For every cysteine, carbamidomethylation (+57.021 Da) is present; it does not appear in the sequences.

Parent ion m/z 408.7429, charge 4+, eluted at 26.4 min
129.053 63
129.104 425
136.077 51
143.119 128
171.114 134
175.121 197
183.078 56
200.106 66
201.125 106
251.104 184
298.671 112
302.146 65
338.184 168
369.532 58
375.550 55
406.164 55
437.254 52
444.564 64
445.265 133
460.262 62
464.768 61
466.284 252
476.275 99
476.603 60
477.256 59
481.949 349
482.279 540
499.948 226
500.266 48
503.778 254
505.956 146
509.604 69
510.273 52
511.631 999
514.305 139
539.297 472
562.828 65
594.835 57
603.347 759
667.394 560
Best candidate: VAQKKASFLRAQER, probability 0.99
Chemical formula: C71H122N24O20; Protein: Large ribosomal subunit protein uL18 (RPL5, P46777); Residues: 280-293; Measured neutral mass: 1630.942 Da; Order taken from the database: F8-E13
Fragment matches: y1 +R = 175.121, y7(2+) = 460.262, y8(2+) +S = 503.778, y9(2+) +A = 539.297, y10(2+) +K = 603.347, y11(2+) +K = 667.394, y11(3+) = 445.265, y13(3+) +AQ = 511.631, b2 +VA = 171.114, y10-NH3(2+) = 594.835, a2 = 143.119, int AQ = 200.106

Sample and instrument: The specimen is from Homo sapiens. For digestion, trypsin was used. Method used for fragmentation: HCD.